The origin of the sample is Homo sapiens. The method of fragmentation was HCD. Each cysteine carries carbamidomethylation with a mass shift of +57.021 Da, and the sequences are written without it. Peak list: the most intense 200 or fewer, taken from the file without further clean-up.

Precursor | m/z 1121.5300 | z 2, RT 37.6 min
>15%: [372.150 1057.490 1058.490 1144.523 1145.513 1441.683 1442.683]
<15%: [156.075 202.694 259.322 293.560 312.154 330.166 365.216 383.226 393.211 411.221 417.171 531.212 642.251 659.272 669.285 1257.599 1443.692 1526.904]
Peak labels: y1 = 156.075 | y4 = 417.171 | y5 = 531.212 | y6 = 659.272 | y10 = 1057.490 | y11 = 1144.523 | y12 = 1257.599 | y14 = 1441.683 | b3 = 330.166 | y6-NH3 = 642.251 | b3-H2O = 312.154 | b4-H2O = 411.221 | internal QDQ = 372.150 | y10 13C = 1058.490 | y14 13C = 1442.683 | y14 13C2 = 1443.692
Shortlist: {"ELSVQDQPSLSPTSLQNSSSH selected as M+1": 0.85}
PTMs: none; Bonds covered: 9 of 20; Species: Homo sapiens; Measured neutral mass: 2241.045 Da (M+1 peak); Stretches of unproven order: E1-S3, V4-Q7, P8-S9, P12-L15